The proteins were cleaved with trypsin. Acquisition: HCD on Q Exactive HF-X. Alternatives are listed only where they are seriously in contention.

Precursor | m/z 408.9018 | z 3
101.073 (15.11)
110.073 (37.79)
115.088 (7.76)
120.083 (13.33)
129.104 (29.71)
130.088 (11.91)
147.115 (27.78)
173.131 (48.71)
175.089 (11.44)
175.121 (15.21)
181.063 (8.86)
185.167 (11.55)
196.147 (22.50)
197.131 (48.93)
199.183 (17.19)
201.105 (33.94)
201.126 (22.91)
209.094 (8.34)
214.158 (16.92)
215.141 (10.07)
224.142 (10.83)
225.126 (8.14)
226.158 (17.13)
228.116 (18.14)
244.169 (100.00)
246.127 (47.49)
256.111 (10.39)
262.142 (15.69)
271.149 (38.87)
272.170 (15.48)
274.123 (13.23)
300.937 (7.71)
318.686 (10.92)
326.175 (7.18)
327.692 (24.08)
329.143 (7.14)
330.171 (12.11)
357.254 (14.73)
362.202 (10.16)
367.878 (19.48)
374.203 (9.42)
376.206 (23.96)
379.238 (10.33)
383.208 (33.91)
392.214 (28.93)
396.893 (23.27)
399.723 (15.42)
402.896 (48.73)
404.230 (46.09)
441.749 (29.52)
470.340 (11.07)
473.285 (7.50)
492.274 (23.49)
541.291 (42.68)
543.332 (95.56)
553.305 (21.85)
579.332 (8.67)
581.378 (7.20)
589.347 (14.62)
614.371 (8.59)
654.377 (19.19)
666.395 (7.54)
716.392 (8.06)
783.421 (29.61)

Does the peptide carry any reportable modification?
Modifications to report: none.

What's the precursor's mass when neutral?
From (m/z − 1.00728) × 3 we get 1223.684 Da.

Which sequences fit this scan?
QLTVEIHTQR - 99%

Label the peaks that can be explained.
- a1, 101.073
- imm(H), 110.073
- y1, 175.121
- a2, 214.158
- b2-H2O, 224.142
- b2-NH3, 225.126
- y4-H2O²⁺, 262.142
- y4²⁺, 271.149
- y5-H2O²⁺, 318.686
- b3-NH3, 326.175
- y5²⁺, 327.692
- internal TVE, 330.171
- y6-H2O²⁺, 383.208
- y6²⁺, 392.214
- precursor-H2O³⁺, 402.896
- y3, 404.230
- y7²⁺, 441.749
- y8²⁺, 492.274
- y4, 541.291
- b5-H2O, 553.305
- y5, 654.377
- b6-H2O, 666.395
- y6, 783.421

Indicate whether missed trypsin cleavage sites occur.
No missed cleavages.

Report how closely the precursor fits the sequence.
Theory gives m/z 408.8947; the error is then +17.4 ppm.

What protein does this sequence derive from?
UPF0237 protein KII88_06340 (KII88_06340, A0AB35G022, Leuconostoc gelidum), residues 71 to 80.

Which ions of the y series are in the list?
y1, y3, y4, y5, y6, y7 and y8.